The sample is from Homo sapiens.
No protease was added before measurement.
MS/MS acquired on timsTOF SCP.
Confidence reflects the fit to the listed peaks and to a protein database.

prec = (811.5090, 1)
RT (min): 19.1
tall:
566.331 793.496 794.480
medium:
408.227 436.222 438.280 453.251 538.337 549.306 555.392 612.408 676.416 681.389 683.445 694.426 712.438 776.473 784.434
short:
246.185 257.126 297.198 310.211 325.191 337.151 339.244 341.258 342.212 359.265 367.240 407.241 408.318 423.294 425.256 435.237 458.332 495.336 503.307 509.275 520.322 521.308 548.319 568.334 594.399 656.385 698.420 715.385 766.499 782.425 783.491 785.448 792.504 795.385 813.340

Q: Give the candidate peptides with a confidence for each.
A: {"QAGPVIKV": "99%"}

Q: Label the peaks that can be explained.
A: {"y(2)": 246.185, "y(3)": 359.265, "y(4)": 458.332, "y(5)": 555.392, "y(6)": 612.408, "y(7)": 683.445, "b(3)": 257.126, "b(5)": 453.251, "b(6)": 566.331, "b(7)": 694.426, "y(3)-H2O": 341.258, "b(4)-NH3": 337.151, "b(5)-H2O": 435.237, "b(5)-NH3": 436.222, "b(6)-H2O": 548.319, "b(6)-NH3": 549.306, "b(7)-H2O": 676.416, "a(5)": 425.256, "a(6)": 538.337, "parent-H2O": 793.496, "parent-NH3": 794.480, "internal PVI": 310.211, "internal AGPV": 325.191, "internal GPVI": 367.240}